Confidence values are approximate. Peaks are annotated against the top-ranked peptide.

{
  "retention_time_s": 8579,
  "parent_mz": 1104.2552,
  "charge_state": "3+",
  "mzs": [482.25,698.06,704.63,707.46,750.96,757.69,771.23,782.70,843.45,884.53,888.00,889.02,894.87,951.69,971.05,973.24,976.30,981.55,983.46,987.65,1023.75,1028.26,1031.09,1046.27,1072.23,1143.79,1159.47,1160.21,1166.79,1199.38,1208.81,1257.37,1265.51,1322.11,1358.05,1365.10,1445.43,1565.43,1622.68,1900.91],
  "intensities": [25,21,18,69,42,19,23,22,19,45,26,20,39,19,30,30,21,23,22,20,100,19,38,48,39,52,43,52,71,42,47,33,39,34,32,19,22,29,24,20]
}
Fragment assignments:
757.69 y6
771.23 y13 2+
888.00 y15 2+
981.55 y26 3+
1159.47 y20 2+
1208.81 y21 2+ or b13
1265.51 y22 2+
1322.11 y23 2+
Best match: GGALADIAILVVDVNDSFQPQTEEAIDILKR 0.60
Observed mass: 3309.744 Da

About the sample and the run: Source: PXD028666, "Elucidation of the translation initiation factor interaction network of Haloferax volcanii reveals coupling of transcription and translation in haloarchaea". Sample: Haloferax volcanii. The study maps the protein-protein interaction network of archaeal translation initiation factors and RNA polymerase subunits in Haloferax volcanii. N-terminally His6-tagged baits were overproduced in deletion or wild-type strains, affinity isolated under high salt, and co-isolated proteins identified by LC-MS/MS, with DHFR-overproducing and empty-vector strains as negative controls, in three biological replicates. Sample details: material: cytoplasmic extract, nickel affinity eluate; extract: His6-tag co-affinity isolation, tryptic digest. Protease for the digest: trypsin. The fragmentation method was CID, and the measurements were made on LTQ Orbitrap Velos. Fragment tolerance: 0.5 m/z.